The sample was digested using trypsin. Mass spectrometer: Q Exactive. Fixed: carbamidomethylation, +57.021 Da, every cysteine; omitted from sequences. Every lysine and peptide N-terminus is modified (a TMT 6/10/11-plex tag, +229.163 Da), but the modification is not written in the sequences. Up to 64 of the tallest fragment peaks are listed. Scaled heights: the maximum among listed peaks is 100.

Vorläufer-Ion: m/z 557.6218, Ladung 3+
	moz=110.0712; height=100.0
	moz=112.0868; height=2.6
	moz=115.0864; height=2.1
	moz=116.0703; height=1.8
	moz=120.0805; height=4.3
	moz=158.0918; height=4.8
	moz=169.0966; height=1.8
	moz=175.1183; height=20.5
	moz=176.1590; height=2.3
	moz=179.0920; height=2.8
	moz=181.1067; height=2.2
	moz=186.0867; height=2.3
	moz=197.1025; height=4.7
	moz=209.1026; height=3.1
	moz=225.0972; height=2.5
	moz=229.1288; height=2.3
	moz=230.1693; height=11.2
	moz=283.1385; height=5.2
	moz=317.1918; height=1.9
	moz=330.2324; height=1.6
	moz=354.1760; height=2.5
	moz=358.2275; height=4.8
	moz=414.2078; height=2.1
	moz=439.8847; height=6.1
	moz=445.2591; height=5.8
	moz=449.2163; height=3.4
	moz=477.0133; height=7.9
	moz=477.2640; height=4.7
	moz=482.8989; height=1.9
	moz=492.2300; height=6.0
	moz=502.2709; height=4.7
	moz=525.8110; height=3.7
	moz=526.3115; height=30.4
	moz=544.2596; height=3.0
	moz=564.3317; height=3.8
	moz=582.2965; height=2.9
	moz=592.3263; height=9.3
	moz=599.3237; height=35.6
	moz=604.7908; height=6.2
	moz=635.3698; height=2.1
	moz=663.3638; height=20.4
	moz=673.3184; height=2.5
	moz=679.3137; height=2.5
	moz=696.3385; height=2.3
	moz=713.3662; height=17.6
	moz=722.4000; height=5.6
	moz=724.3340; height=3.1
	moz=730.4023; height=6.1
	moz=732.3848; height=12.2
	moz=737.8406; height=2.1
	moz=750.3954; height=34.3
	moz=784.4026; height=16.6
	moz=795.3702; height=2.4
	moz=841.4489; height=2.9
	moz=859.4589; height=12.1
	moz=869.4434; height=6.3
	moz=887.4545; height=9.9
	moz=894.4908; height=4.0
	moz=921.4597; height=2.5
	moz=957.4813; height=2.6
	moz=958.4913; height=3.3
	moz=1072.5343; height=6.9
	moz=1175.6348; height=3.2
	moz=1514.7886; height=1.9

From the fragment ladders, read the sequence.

The precursor appears at m/z 557.6218 with charge 3+; its neutral mass is 1669.844 Da.

y series, read from the C-terminus, beginning at water plus a proton (19.018):
y1 175.1183: +156.1005 = R
y3 317.1918: +142.0735 = a mass that would fit A + A
y5 502.2709: +185.0791 = a gap (could be A + N, or G + Q, in either order)
y6 599.3237: +97.0528 = P
y7 713.3662: +114.0425 = N
y8 784.4026: +71.0364 = A
y9 921.4597: +137.0571 = H
The gap from the last y ion to the whole peptide (MH+) is 749.39, which corresponds to a gap of unknown composition

In the b series, reading runs from the N-terminus and begins at a proton (1.007):
b1 358.2275: +357.2202 = Q with the terminal +229.16
b2 445.2591: +87.0316 = S
b3 592.3263: +147.0672 = F
b4 663.3638: +71.0375 = A
b5 750.3954: +87.0316 = S
b6 887.4545: +137.0591 = H
b7 958.4913: +71.0368 = A
b8 1072.5343: +114.0430 = N

What the steps support is QSFASHANP{185.0791}{142.0735}R; they leave the rest open.

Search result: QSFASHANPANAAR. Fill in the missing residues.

185.0791 = AN (calculated 185.080)
142.0735 = AA (calculated 142.074)
Peptide mass: 1669.849 Da (calculated).

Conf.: firm
Peak identities: 110.0712 -> immonium H, 112.0868 -> immonium R-NH3, 120.0805 -> immonium F, 158.0918 -> y1-NH3, 169.0966 -> internal PA, 175.1183 -> y1, 181.1067 -> internal HA-CO, 186.0867 -> internal AN, 197.1025 -> internal SH-CO, 209.1026 -> internal HA, 225.0972 -> internal SH, 229.1288 -> y2-NH3, 230.1693 -> intact tag, 283.1385 -> internal ANP, 317.1918 -> y3, 330.2324 -> a1, 354.1760 -> internal ANPA, 358.2275 -> b1, 414.2078 -> y4-NH3, 445.2591 -> b2, 502.2709 -> y5, 564.3317 -> a3, 582.2965 -> y6-NH3, 592.3263 -> b3, 599.3237 -> y6, 635.3698 -> a4, 663.3638 -> b4, 696.3385 -> y7-NH3, 713.3662 -> y7, 722.4000 -> a5, 732.3848 -> b5-H2O, 750.3954 -> b5, 784.4026 -> y8, 859.4589 -> a6, 869.4434 -> b6-H2O, 887.4545 -> b6, 921.4597 -> y9, 958.4913 -> b7, 1072.5343 -> b8